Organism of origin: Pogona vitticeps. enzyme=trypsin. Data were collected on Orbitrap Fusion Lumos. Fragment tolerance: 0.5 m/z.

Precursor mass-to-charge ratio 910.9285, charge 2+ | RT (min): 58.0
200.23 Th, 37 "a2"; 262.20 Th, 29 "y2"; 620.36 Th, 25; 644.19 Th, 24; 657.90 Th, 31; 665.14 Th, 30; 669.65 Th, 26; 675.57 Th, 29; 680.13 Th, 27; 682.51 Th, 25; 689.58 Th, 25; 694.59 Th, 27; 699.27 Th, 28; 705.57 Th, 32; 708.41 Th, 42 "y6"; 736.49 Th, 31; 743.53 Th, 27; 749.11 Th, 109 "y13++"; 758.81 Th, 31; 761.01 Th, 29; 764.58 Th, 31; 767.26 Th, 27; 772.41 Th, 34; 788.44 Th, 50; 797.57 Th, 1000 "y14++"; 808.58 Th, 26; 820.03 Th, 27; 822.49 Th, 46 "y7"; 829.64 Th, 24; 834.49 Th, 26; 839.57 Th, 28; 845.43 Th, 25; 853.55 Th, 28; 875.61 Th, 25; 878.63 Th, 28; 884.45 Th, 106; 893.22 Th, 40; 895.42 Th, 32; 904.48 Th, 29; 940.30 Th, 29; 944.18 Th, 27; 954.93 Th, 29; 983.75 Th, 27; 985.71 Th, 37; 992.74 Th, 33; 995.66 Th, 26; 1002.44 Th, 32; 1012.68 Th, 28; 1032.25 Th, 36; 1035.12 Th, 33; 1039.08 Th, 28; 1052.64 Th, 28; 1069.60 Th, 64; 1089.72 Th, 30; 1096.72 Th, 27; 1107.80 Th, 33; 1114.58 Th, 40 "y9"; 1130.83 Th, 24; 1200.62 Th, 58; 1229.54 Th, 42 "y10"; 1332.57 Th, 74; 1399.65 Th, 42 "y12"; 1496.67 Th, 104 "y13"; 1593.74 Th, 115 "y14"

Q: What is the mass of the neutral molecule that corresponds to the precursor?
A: That works out to 1819.842 Da: (m/z − 1.00728) × 2.

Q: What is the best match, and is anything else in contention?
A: NIPPGLDEYNPFSDSR
Confidence: 99%
Also possible: nothing close

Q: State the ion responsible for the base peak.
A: The ion observed at m/z 797.57 is y14++. It represents the last 14 residues (PPGLDEYNPFSDSR), charge 2+.

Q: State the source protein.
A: Secretory carrier-associated membrane protein (SCAMP1, A0A6J0UNK7), residues 29 to 44.

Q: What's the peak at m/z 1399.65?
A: Peak at m/z 1399.65, assigned y12: the last 12 residues (GLDEYNPFSDSR), charge 1+.

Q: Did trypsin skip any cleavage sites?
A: None.